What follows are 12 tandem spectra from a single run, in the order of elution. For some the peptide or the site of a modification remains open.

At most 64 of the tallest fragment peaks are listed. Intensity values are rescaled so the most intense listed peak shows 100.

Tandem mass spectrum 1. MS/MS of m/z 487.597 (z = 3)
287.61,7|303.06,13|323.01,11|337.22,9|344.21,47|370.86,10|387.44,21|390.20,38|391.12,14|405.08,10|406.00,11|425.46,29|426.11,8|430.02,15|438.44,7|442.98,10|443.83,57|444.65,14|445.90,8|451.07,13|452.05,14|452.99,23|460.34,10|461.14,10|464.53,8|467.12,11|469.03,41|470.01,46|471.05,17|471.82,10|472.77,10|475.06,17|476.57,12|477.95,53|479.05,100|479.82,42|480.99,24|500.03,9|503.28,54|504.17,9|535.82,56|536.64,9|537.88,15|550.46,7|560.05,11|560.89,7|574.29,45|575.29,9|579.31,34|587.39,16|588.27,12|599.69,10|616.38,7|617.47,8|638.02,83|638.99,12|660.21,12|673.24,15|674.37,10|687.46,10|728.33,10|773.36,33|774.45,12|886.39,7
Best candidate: SQESDLILAISQR picked at isotope +1
P(correct): 0.99
Molecular formula: C61H106N18O23
Marked peaks:
479.05: b9 2+
443.83: b8 2+
535.82: b10 2+
503.28: y4
344.21: y6 2+
574.29: y5
390.20: y3
579.31: b11 2+
773.36: b7
387.44: b7 2+
391.12: y3 isotope
303.06: y2
774.45: b7 isotope
660.21: b6
687.46: y6
575.29: y5 isotope
504.17: y4 isotope
287.61: y5 2+
886.39: b8

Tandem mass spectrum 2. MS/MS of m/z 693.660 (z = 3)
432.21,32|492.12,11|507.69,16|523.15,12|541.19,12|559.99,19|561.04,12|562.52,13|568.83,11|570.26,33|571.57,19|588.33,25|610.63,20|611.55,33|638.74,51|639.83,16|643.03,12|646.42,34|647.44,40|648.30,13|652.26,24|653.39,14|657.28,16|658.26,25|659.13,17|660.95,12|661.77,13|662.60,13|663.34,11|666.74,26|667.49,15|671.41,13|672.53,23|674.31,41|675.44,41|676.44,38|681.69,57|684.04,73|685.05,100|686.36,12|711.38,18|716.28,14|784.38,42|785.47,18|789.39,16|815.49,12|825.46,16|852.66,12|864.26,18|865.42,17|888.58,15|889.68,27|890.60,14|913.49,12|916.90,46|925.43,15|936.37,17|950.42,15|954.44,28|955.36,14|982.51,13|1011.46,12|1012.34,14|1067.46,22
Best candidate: VEQWMDFGATEVDPNIAR picked at isotope +1
P(correct): 0.99
Molecular formula: C91H136N24O30S
Marked peaks:
685.05: y6
638.74: b11-H2O 2+
916.90: b16 2+
784.38: y7
674.31: b5
570.26: y5
785.47: y7 isotope
936.37: b7
789.39: b6
507.69: y9 2+
925.43: y16 2+
913.49: y8

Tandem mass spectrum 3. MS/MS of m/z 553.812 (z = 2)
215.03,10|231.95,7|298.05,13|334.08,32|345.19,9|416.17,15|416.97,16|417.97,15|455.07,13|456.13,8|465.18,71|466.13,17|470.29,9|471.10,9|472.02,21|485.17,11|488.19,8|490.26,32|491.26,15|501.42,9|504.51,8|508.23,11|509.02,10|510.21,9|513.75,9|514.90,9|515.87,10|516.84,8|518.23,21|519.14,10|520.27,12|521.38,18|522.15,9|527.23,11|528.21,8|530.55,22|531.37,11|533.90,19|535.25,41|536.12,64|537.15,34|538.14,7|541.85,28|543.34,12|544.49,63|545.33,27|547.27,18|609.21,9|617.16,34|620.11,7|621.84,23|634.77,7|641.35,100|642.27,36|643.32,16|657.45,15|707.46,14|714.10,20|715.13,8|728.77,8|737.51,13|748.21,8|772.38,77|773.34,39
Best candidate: none found

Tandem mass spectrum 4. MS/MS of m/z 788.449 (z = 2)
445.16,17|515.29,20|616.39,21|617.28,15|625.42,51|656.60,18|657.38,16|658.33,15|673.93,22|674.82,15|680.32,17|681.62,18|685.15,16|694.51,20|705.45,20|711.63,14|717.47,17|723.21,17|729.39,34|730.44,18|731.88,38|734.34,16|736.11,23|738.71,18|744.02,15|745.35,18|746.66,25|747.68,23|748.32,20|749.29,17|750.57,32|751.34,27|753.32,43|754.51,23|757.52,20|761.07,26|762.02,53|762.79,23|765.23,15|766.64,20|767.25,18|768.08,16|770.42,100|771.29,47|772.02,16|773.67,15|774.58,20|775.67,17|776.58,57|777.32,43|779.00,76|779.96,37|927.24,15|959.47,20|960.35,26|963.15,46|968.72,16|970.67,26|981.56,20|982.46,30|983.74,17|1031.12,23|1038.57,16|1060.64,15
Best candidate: no peptide assigned

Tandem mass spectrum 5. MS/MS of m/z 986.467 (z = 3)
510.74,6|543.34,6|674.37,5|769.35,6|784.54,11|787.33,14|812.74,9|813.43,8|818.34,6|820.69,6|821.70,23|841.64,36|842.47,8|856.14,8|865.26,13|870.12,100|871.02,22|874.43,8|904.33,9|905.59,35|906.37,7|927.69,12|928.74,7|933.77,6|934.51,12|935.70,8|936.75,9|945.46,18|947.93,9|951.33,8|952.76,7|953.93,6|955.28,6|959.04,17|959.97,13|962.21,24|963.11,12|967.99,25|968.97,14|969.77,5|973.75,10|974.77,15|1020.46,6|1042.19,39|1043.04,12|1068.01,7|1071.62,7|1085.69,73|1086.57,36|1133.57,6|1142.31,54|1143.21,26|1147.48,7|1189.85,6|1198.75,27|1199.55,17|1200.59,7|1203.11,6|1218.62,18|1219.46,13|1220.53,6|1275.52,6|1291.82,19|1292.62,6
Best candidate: ASSEWILSC[Carbamidomethyl]LAGGGDIYGVTTGFGGTSHR picked at isotope +1
P(correct): 0.90
Molecular formula: C128H194N36O43S
Marked peaks:
870.12: y18 2+
1085.69: y22 2+
1142.31: y23 2+
1042.19: y21 2+
841.64: y17 2+
905.59: y19 2+
1198.75: y24 2+
962.21: y20 2+
1291.82: y25 2+
1218.62: b11
787.33: b7
1219.46: b11 isotope
784.54: y15 2+
812.74: y16 2+
874.43: b8
1147.48: b10
769.35: b7-H2O
510.74: y10 2+
1020.46: y10
1275.52: b12
818.34: y8
674.37: b6

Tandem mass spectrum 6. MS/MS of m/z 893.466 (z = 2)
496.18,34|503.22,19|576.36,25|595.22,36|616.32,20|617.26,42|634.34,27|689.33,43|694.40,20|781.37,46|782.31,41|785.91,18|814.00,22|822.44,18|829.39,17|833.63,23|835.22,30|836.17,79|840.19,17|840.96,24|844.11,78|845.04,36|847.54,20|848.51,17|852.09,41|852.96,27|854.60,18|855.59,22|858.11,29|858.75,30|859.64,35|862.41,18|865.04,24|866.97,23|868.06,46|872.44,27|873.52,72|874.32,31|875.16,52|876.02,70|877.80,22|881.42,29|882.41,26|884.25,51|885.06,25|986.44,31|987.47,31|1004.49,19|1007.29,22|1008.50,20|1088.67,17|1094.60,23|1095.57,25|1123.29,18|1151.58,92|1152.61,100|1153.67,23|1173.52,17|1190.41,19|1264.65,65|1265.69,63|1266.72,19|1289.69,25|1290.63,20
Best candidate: TGNTFLGSLLWVDYAK picked at isotope +1
P(correct): 0.99
Molecular formula: C84H125N19O24
Marked peaks:
1151.58: y10
1264.65: y11
1265.69: y11 isotope
884.25: precursor-H2O 2+
781.37: y6
617.26: b6-NH3
595.22: y5
496.18: y4
634.34: b6
1289.69: b12
576.36: y10 2+
1094.60: y9
814.00: y14 2+
616.32: b6-H2O
1290.63: b12 isotope
503.22: b5-H2O
1004.49: b10
1173.52: b11-NH3

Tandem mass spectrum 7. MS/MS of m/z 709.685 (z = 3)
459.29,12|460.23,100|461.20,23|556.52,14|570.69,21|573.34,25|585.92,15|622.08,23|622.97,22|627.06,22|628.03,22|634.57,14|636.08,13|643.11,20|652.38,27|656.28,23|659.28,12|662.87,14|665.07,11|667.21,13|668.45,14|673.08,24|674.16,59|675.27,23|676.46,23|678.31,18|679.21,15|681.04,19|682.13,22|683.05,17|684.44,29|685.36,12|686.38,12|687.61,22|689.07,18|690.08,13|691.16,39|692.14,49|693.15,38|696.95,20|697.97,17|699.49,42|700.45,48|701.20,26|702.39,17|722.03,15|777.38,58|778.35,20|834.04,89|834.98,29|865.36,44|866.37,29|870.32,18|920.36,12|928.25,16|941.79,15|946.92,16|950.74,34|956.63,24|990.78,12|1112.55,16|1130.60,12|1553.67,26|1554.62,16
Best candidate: TILENILMDSMYEIPDTK picked at isotope +1
P(correct): 0.99
Molecular formula: C93H152N20O32S2
Marked peaks:
460.23: y4
834.04: b14 2+
777.38: b13 2+
865.36: y7
684.44: b6 or y6-H2O
866.37: y7 isotope
1553.67: b13
573.34: y5
956.63: y16 2+
461.20: y4 isotope
702.39: y6
1554.62: b13 isotope
1112.55: b10-H2O
722.03: y12 2+
1130.60: b10
990.78: b17 2+

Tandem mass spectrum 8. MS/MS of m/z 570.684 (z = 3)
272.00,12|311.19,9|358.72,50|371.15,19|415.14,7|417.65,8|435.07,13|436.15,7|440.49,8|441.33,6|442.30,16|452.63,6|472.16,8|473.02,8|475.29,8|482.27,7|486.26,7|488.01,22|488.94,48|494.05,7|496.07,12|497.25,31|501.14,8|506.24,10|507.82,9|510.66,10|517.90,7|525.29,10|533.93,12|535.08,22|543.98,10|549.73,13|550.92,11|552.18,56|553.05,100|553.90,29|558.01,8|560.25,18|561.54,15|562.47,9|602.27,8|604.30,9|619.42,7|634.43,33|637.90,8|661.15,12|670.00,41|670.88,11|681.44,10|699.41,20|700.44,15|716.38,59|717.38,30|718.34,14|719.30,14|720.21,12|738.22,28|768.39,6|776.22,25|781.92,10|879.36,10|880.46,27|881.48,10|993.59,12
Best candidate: SALVAPLLDLPLAFLR picked at isotope +1
P(correct): 0.99
Molecular formula: C82H137N19O20
Marked peaks:
716.38: y6
358.72: y6 2+
670.00: y12 2+
634.43: y11 2+
497.25: b10 2+
717.38: y6 isotope
880.46: b9
776.22: y14 2+
699.41: y6-NH3
371.15: b4
442.30: b5
719.30: y13 2+
993.59: b10
506.24: y4
881.48: b9 isotope
473.02: y8 2+
637.90: b13 2+
415.14: y7 2+
619.42: y5
768.39: b15 2+

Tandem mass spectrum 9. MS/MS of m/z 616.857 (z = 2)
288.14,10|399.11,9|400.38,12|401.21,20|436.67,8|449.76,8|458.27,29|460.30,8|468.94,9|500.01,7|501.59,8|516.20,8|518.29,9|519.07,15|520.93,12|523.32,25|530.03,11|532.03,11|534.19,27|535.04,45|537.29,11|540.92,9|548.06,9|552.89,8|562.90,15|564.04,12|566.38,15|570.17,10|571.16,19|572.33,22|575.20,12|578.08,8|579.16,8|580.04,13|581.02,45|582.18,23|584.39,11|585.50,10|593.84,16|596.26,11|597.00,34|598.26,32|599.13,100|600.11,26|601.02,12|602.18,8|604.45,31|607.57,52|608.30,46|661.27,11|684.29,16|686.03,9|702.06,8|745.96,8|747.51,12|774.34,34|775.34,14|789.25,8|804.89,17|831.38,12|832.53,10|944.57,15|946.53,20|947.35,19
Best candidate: DAVDFLIGLLR picked at isotope +1
P(correct): 0.99
Molecular formula: C57H94N14O16
Marked peaks:
607.57: precursor-H2O 2+
608.30: precursor-NH3 2+
774.34: b7
458.27: y4
523.32: y9 2+
946.53: y8
401.21: y3 or b4
571.16: y5
684.29: y6
944.57: b9
775.34: b7 isotope
831.38: b8 or y7
661.27: b6
288.14: y2
548.06: b5

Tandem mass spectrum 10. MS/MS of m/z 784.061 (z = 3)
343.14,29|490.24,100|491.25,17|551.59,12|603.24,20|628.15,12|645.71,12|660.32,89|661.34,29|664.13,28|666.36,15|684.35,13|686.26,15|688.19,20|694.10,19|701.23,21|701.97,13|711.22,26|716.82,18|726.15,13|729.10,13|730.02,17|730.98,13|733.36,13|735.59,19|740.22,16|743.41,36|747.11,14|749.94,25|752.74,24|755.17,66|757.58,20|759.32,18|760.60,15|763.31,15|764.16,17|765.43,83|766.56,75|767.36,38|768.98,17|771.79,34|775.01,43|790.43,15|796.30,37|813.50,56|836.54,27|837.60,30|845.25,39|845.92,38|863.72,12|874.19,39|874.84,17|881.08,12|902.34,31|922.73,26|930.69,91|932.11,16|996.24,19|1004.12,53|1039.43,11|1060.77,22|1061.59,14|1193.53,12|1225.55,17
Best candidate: GVDLDALLDM[Oxidation]SSEDLVGLFPAR picked at isotope +1
P(correct): 0.90
Molecular formula: C102H165N25O36S
Marked peaks:
490.24: y4
930.69: b18 2+
660.32: y6
1004.12: b19 2+
874.19: b17 2+
845.25: b16 2+
796.30: b15 2+
661.34: y6 isotope
343.14: y3
836.54: b16-H2O 2+
603.24: y5
759.32: y7
491.25: y4 isotope
666.36: b7-H2O
684.35: b7
645.71: y12 2+
1039.43: y19 2+

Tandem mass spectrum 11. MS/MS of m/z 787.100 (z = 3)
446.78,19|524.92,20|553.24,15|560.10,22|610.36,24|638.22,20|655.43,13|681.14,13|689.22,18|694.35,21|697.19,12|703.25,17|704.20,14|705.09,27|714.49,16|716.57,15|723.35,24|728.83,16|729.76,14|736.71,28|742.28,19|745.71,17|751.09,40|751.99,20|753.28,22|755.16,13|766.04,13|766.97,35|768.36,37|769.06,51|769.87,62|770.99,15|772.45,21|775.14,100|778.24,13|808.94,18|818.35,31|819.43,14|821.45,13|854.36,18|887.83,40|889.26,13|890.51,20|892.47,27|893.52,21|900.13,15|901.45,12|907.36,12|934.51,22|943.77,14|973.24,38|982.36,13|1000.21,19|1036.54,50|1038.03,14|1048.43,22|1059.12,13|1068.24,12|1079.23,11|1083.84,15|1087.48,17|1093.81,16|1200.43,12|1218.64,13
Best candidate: PATPTIIGALLGLGTQMYSNALR picked at isotope +1
P(correct): 0.99
Molecular formula: C105H176N28O31S
Marked peaks:
769.06: y14 2+
751.09: b8
818.35: b17 2+
723.35: y6
1048.43: b11
560.10: y5
694.35: b7
524.92: b11 2+
751.99: b8 isotope
638.22: b14 2+
854.36: y7
900.13: b18 2+
553.24: b12 2+ or a6
889.26: y17 2+
982.36: y8
1218.64: b13

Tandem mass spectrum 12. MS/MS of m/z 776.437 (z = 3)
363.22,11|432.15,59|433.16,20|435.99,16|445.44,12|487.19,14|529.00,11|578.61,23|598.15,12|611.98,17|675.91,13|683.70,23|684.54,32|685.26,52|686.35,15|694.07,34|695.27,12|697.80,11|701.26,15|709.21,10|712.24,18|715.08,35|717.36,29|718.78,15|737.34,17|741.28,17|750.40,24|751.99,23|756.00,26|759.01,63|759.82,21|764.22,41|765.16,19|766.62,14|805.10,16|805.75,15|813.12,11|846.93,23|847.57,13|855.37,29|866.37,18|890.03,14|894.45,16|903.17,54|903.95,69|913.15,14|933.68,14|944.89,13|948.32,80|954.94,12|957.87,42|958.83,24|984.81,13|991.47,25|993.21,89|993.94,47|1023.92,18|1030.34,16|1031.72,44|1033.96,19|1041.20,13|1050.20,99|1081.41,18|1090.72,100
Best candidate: NLLASSDPEVVVAALETLASVVK picked at isotope +2
P(correct): 0.45
Close rivals: something unlisted 0.55
Marked peaks:
993.21: y20 2+
432.15: y4
903.17: b18-H2O 2+
1031.72: b21-H2O 2+
957.87: y19 2+
764.22: y15 2+
855.37: b17 2+
717.36: y7
433.16: y4 isotope
805.10: b16 2+
701.26: b7
813.12: y16 2+

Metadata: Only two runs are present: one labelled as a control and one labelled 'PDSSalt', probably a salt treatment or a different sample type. Enzymatic digestion was performed using trypsin. Note that fragmentation was by CID. The fragment scans are low resolution (about ±0.5 m/z).